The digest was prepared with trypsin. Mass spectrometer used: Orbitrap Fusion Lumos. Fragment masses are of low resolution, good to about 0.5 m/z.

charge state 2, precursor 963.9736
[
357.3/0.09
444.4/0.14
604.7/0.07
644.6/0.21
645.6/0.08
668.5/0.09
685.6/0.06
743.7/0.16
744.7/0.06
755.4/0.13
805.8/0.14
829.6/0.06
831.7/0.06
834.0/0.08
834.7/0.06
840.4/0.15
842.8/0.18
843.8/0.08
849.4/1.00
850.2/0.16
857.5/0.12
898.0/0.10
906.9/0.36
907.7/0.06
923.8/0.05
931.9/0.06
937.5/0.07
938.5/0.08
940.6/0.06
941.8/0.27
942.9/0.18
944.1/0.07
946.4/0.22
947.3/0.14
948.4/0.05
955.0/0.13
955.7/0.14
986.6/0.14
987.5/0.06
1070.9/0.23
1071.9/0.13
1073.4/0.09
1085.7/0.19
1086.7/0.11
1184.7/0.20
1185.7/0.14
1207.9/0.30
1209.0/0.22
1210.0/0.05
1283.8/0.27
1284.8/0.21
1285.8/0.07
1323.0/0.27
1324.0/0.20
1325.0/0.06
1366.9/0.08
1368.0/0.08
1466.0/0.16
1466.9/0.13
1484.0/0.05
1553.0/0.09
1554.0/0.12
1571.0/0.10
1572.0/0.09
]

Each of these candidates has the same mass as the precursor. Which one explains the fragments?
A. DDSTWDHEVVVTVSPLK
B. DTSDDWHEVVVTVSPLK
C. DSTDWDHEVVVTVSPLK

Answer A: DDSTWDHEVVVTVSPLK. How many b and y ions does each candidate match? 22 for A, 19 for B and 20 for C.

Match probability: 99%
Peak labels: 849.4 -> y15++, 906.9 -> y16++, 1207.9 -> y11+, 941.8 -> y9+, 1323.0 -> y12+, 1283.8 -> b11+, 1070.9 -> y10+, 1209.0 -> y11+ isotope, 644.6 -> y6+, 1284.8 -> b11+ isotope, 1184.7 -> b10+, 1324.0 -> y12+ isotope, 1085.7 -> b9+, 942.9 -> y9+ isotope, 842.8 -> y8+, 1466.0 -> b13-H2O+, 743.7 -> y7+, 1185.7 -> b10+ isotope, 444.4 -> y4+, 805.8 -> y14++, 986.6 -> b8+, 1071.9 -> y10+ isotope, 755.4 -> y13++, 955.0 -> precursor-H2O++, 1466.9 -> b13-H2O+ isotope, 857.5 -> b7+, 1086.7 -> b9+ isotope, 1571.0 -> b14+, 1572.0 -> b14+ isotope, 1553.0 -> b14-H2O+, 357.3 -> y3+, 843.8 -> y8+ isotope, 645.6 -> y6+ isotope, 1366.9 -> b12-H2O+, 1368.0 -> b12-H2O+ isotope, 604.7 -> y11++, 987.5 -> b8+ isotope, 834.7 -> b15++, 829.6 -> a7+, 744.7 -> y7+ isotope, 923.8 -> y9-H2O+, 1484.0 -> b13+